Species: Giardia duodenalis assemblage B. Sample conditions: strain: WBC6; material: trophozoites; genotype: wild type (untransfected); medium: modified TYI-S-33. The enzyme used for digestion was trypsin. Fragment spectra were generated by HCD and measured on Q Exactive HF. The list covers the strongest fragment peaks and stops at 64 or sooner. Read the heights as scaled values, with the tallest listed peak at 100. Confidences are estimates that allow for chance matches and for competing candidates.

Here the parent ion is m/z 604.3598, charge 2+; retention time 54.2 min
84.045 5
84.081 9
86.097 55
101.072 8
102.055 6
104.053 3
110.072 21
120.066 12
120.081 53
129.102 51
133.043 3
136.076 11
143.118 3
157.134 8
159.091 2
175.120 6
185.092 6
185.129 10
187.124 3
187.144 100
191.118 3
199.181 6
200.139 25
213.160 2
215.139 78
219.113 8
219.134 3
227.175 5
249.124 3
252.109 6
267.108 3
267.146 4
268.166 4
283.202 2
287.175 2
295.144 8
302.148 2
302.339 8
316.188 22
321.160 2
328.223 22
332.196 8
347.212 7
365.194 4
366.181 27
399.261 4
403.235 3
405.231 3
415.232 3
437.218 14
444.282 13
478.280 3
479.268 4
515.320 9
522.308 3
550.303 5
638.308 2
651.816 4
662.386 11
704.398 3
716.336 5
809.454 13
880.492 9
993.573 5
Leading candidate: TLLAFFAKPSL
Confidence: very strong, 99%
Other possibilities: none close
Mods: none; Calculated mass: 1206.7012 Da; Mass error: +3.1 ppm; From protein: ornithine carbamoyltransferase (QR46_4600, A0A132NMX2); Organism: Giardia duodenalis; Neutral mass: 1206.705 Da; Order taken from the database: T1-L2, S10-L11
Explained peaks: Imm-K-NH3 84.081; Imm-L/I 86.097; Imm-F 120.081; int LA-CO 157.134; int PS 185.092; int LA 185.129; a2 187.144; int AF-CO 191.118; int LL-CO 199.181; int AK 200.139; b2 215.139; int AF 219.113; y2 219.134; int LL 227.175; int FF 295.144; y3 316.188; b3 328.223; int LAF 332.196; int AFF 366.181; b4 399.261; y7++ 405.231; int AFFA 437.218; y4 444.282; int LAFF 479.268; y5 515.320; y6 662.386; y7 809.454; y8 880.492; y9 993.573